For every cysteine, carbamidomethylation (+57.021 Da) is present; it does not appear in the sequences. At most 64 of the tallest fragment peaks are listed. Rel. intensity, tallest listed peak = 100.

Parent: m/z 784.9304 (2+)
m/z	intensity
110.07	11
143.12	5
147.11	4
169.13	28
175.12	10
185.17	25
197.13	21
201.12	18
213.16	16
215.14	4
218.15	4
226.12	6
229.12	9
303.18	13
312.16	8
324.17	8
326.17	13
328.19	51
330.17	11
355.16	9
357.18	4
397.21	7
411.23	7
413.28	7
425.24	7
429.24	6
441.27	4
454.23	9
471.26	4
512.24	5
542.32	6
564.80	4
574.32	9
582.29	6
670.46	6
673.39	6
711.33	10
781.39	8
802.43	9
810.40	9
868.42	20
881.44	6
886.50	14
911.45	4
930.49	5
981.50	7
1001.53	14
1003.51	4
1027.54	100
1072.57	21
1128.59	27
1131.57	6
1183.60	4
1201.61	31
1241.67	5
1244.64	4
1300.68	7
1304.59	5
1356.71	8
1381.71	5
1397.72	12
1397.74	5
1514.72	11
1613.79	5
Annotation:
  147.11 y1
  218.15 y2
  574.32 y5
  673.39 y6
  802.43 y7
  930.49 y8
  1027.54 y9
  1128.59 y10
  564.80 y10 2+
  1241.67 y11
  1356.71 y12
  213.16 b2
  328.19 b3
  441.27 b4
  542.32 b5
  201.12 y2-NH3
  429.24 y4-NH3
  185.17 a2
  413.28 a4
  197.13 internal-IT-H2O
  215.14 internal-IT
  226.12 internal-PQ
  229.12 internal-LD
  312.16 internal-DIT-H2O
  330.17 internal-DIT
  355.16 internal-PQE
  357.18 internal-QEV
  454.23 internal-PQEV
  582.29 internal-PQEVQ
  711.33 internal-PQEVQE
Top candidate: VLDITPQEVQEVAK
Probability correct: 0.99
Other candidates: none
Modified residues: none
Monoisotopic mass: 1567.8457 Da
Error: +0.3 ppm
Share of listed intensity explained: 56%
Cleavages seen: 10 of 13
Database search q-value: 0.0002
From protein: Protease 3 (ptrA1, A0ABY3YYB7)
Location: 404-417
Organism: Streptomyces rimosus
Precursor neutral mass: 1567.846 Da
Stretches of unproven order: V1-L2, Q10-V12

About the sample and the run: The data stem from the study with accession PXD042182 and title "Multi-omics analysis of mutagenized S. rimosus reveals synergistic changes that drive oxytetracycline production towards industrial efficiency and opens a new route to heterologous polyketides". The analysed material came from Streptomyces rimosus subsp. rimosus. The digesting enzyme was trypsin. Spectra from Q Exactive HF. The peak lists were processed by MaxQuant, which moves fragments of known charge to their 1+ m/z.